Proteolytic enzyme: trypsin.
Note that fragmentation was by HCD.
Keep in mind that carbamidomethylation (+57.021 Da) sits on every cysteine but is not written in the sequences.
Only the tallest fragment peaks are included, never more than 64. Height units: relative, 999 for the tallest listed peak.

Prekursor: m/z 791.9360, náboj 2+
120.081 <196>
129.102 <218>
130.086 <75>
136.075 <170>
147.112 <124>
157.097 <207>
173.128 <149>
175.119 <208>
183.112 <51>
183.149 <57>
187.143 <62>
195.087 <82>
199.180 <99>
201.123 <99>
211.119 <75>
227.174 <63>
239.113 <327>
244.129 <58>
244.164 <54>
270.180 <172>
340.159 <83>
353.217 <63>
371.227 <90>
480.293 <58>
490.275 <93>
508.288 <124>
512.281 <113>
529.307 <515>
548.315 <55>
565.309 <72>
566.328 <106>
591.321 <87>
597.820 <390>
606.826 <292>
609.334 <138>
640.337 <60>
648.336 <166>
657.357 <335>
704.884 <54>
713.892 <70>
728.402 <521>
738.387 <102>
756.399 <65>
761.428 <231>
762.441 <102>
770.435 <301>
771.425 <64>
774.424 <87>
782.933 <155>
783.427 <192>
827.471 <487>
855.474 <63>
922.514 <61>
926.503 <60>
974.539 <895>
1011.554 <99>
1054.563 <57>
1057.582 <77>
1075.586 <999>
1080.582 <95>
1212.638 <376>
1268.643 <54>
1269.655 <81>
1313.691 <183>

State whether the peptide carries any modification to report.
Affirmative: carbamylation on the N-terminus.

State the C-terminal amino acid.
Arginine (R).

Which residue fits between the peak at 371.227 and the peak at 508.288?
The observed gap, 137.061, agrees with the residue mass of histidine (H), 137.059.

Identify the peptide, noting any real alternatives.
  (carb)-LLTHTFVAQPGLSR - near certain, 99%

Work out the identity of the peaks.
- immonium F, 120.081
- a1, 129.102
- b1, 157.097
- LS-28 internal, 173.128
- y1, 175.119
- LS-18 internal, 183.112
- LS internal, 201.123
- TH-28 internal, 211.119
- TH internal, 239.113
- b2, 270.180
- THT internal, 340.159
- b3-18, 353.217
- b3, 371.227
- a4, 480.293
- b4-18, 490.275
- b4, 508.288
- y5-17, 512.281
- y5, 529.307
- b5-18, 591.321
- y11-18(2+), 597.820
- y11(2+), 606.826
- b5, 609.334
- y6-17, 640.337
- b13(2+), 704.884
- y13(2+), 713.892
- y7, 728.402
- b6-18, 738.387
- b6, 756.399
- precursor-18(2+), 782.933
- precursor-17(2+), 783.427
- y8, 827.471
- b7, 855.474
- b8, 926.503
- y9, 974.539
- b9, 1054.563
- y10-18, 1057.582
- y10, 1075.586
- y11, 1212.638
- y12, 1313.691

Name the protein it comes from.
Mitogen-activated protein kinase kinase kinase kinase 5 (MAP4K5, Q9Y4K4), residues 271 to 284.